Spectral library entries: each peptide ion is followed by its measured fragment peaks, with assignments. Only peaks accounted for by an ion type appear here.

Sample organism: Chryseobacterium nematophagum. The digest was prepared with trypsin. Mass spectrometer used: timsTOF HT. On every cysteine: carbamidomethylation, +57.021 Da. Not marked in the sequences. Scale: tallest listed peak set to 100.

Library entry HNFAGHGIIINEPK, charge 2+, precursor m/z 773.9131
252.11	1 = b2+
399.18	2 = b3+
470.21	1 = b4+
487.25	1 = y4+
527.24	2 = b5+
587.81	1 = b11++
600.34	2 = y5+
664.30	1 = b6+
834.40	1 = b8+
883.52	2 = y8+
947.49	3 = b9+
1020.59	1 = y9+
1060.57	2 = b10+
1077.61	3 = y10+
1148.64	3 = y11+
1275.66	2 = a12+
1295.71	3 = y12+
1303.66	7 = b12+
1409.76	9 = y13+
1546.82	100 = prec+
Confidence: 99%

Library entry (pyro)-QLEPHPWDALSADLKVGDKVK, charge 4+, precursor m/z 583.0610
374.27	8 = y3+
470.20	12 = internal-PWDA
485.22	6 = b8-NH3++
492.79	6 = y9-NH3++
501.30	19 = y9++
546.32	26 = y5+
562.27	9 = b15+++
571.33	6 = y11-H2O++
588.27	12 = b5+
614.31	6 = b17+++
633.28	9 = internal-PHPWD
636.88	23 = y12++
645.39	32 = y6+
672.41	13 = y13++
773.50	16 = y7+
986.44	21 = b8+
1057.48	22 = b9+
1159.67	100 = y11+
1458.82	27 = y14+
1741.95	61 = y16+
1976.04	45 = y18+
2087.09	55 = y19-H2O+
Confidence: 99%